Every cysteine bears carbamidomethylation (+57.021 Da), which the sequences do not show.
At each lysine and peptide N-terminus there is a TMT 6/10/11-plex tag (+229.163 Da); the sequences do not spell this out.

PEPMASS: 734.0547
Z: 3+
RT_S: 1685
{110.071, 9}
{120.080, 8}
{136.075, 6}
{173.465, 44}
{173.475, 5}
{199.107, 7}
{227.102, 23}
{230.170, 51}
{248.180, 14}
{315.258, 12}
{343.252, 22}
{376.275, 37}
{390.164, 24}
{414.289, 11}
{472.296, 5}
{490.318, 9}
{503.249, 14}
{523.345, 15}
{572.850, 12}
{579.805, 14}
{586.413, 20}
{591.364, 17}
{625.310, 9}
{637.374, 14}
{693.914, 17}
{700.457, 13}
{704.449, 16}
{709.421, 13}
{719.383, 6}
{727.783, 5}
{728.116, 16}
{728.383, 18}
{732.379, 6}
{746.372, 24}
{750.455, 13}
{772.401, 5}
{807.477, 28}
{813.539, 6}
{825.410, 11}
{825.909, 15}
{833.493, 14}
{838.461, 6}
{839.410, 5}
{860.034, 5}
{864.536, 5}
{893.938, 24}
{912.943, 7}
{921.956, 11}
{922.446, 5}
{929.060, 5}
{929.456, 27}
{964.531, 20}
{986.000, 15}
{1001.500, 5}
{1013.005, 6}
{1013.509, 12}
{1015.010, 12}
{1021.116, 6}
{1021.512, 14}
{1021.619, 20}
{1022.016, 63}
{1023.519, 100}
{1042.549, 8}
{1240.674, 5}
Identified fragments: nothing assigned
Plausible peptides: no reliable match

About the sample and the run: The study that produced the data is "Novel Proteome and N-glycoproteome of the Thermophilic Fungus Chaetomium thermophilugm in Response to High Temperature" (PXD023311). The sample originates from Thermochaetoides thermophila. Sample details: strain: CGMCC 3.17990; material: mycelium; medium: CCM medium; time: 3 days growth; temperature: 30, 50 and 55 °C mixed in one TMT set; fraction: 10. Proteolysis was carried out with trypsin. MS instrument: Q Exactive Plus | fragmentation: HCD.